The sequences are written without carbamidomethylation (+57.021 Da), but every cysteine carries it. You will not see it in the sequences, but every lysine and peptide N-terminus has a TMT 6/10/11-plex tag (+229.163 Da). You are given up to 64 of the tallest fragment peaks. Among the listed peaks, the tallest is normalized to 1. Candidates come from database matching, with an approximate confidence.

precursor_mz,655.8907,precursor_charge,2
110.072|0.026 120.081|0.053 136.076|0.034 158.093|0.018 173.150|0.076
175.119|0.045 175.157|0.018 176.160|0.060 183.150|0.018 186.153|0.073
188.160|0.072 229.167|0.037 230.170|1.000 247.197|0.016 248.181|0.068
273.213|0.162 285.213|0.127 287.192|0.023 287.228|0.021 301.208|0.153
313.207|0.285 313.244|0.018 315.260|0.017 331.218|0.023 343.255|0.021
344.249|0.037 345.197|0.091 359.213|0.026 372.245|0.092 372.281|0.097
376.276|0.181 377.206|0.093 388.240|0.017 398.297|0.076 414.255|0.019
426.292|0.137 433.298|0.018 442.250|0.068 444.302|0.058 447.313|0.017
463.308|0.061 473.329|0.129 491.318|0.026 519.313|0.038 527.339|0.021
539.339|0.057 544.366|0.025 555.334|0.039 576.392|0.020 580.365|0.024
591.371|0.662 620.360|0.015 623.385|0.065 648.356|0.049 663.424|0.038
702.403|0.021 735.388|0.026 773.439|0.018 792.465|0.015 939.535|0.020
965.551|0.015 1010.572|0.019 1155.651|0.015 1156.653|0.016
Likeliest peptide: AAFESLSK [near certain, 99%]
Modified residues: only the fixed ones
Elemental formula: C54[13C]8H101N11[15N]2O17
Monoisotopic mass: 1309.7647 Da
Mass error: +1.6 ppm
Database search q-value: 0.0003
Protein: Carboxymuconolactone decarboxylase-like domain-containing protein (EMIHUDRAFT_441394, R1DG19)
Location: 104-111
Protein's organism: Emiliania huxleyi
Measured neutral mass: 1309.767 Da
Order not shown by the fragments: none
Fragment matches:
imm(F) 120.081
whole tag 230.170
a1 273.213
b1 301.208
a2 344.249
b2 372.245
y1 376.276
y2 463.308
a3 491.318
b3 519.313
y3 576.392
a4 620.360
b4 648.356
y4 663.424
b5 735.388
y5 792.465
y6 939.535
y7 1010.572

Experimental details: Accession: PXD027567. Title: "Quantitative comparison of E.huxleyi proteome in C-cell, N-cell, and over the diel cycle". Organism of origin: Emiliania huxleyi. Protease used: trypsin. Instrument: Q Exactive HF, HCD.